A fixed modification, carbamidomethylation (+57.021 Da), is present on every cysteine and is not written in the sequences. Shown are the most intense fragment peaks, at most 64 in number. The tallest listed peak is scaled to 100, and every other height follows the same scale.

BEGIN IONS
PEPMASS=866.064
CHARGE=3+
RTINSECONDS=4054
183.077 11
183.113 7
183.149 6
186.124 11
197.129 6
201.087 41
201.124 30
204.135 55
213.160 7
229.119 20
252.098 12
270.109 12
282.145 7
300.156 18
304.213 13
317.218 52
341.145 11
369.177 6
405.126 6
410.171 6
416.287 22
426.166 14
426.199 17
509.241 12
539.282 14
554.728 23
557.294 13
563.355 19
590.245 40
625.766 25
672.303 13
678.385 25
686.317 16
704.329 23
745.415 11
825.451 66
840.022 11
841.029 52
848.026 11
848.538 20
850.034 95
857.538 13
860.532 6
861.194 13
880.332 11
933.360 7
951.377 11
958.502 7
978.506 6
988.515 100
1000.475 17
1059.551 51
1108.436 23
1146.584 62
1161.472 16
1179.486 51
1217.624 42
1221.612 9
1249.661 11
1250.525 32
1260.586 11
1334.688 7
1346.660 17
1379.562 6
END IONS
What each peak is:
183.077,int AE-18
186.124,y2-18
201.087,int AE
201.124,a2
204.135,y2
213.160,int VI
229.119,b2
282.145,b3-18
300.156,b3
317.218,y3
369.177,b4-18
405.126,int SSDD
410.171,int FDF
416.287,y4
426.166,int YFD
426.199,b5-18
509.241,int FDFV
539.282,b6-18
557.294,b6
563.355,y5
678.385,y6
686.317,b7-18
704.329,b7
825.451,y7
988.515,y8
1059.551,y9
1146.584,y10
1161.472,b12-18
1179.486,b12
1217.624,y11
1250.525,b13
1346.660,y12
1379.562,b14
Assignment: EVASGLM[Oxidation]SSDDAAEASAYFDFVIGK [0.99]
Mods: oxidation on M7; Monoisotopic mass: 2595.1687 Da; Cleavages seen: 16 of 24; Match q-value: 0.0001; From protein: Allophycocyanin alpha chain (apcA, Q01951); Neutral mass: 2595.170 Da

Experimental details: This one is from Synechocystis sp. PCC 6803 substr. GT-I. Conditions of this sample: strain: PCC 6803 substrain GT-I; material: cells; medium: BG-11; setting: turbidostat photobioreactor, artificial day-night light regime, 7% CO2. Cleavage enzyme: trypsin. Run on Q Exactive HF, fragmented with HCD.